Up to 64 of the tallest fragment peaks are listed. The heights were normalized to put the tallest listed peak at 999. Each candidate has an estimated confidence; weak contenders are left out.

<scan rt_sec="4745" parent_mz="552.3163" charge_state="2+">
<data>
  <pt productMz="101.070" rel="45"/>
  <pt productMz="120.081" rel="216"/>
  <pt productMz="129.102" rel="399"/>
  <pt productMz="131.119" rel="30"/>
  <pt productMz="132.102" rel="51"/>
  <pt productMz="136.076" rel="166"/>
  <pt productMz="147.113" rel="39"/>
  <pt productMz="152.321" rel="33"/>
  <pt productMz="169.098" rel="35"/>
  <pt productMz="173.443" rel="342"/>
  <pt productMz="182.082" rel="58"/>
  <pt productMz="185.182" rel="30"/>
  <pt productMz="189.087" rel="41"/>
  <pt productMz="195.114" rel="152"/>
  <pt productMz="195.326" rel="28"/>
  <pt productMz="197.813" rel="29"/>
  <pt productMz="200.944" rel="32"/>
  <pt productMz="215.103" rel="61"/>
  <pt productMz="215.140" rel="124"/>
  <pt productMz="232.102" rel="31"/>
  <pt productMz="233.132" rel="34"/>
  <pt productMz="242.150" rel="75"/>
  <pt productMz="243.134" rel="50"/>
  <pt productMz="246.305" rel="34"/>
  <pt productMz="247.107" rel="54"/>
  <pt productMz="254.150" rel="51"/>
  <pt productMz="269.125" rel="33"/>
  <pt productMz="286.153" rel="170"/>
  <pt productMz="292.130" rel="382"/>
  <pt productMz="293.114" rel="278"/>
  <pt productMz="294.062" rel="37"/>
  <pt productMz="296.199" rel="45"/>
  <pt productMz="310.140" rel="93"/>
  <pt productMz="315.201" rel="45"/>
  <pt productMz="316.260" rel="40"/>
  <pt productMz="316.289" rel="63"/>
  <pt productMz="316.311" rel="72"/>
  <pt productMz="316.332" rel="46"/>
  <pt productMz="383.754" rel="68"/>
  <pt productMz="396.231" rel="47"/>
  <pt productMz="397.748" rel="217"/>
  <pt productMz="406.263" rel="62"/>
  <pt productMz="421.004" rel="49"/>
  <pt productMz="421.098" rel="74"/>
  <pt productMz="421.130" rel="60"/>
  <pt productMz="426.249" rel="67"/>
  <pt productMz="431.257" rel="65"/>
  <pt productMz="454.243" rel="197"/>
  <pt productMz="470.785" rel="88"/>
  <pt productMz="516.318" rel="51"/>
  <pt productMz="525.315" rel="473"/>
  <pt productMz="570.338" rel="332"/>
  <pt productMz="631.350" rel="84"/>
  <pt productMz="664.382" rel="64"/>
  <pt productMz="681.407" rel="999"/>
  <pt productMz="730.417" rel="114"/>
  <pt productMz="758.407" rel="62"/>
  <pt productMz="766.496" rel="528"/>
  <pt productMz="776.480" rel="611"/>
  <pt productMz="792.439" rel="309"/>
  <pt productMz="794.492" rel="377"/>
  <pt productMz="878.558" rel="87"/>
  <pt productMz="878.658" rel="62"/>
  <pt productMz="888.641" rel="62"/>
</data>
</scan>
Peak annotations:
182.08  y1
310.14  y2
286.15  b2
454.24  b4
681.41  b6
794.49  b7
397.75  b7^2
292.13  y2-H2O
293.11  y2-NH3
269.13  b2-NH3
664.38  b6-NH3
776.48  b7-H2O
426.25  a4
766.50  a7
101.07  imm(Q)
136.08  imm(Y)
Proposed peptide: REPAVKLQY (prob. 98%)
Chemical formula: C50H82N14O14
Monoisotopic mass: 1102.6135 Da
Matched intensity: 49%
Bonds covered: 5 of 8
Protein's organism: Homo sapiens
Residues whose order the peaks leave open: R1-E2, P3-A4, V5-K6

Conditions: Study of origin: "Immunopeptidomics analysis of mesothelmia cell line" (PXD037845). The sample analysed here came from Homo sapiens. Take into account that no protease digestion was applied to these peptides. Instrument used: Orbitrap Fusion.